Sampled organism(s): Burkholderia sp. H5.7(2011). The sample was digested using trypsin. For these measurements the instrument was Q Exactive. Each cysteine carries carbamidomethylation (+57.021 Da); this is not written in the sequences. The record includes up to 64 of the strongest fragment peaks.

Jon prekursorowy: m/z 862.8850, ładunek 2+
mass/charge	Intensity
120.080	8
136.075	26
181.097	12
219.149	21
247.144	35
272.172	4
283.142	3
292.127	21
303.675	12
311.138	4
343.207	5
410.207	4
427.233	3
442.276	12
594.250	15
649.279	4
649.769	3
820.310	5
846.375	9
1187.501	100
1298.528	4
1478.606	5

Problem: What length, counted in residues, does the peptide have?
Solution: 14 residues long.

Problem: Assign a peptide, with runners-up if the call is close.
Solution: VFYQPEDCEDVAPR (near certain, 99%)

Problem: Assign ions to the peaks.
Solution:
| m/z | ion |
|---|---|
| 120.080 | imm. F |
| 136.075 | imm. Y |
| 219.149 | a2 |
| 247.144 | b2 |
| 272.172 | y2 |
| 283.142 | int. FY-CO |
| 292.127 | int. YQ |
| 311.138 | int. FY |
| 343.207 | y3 |
| 410.207 | b3 |
| 442.276 | y4 |
| 594.250 | y10++ |
| 649.279 | y11-H2O++ |
| 649.769 | y11-NH3++ |
| 846.375 | y7 |
| 1187.501 | y10 |
| 1298.528 | y11-NH3 |
| 1478.606 | y12 |

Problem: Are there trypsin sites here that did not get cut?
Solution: No.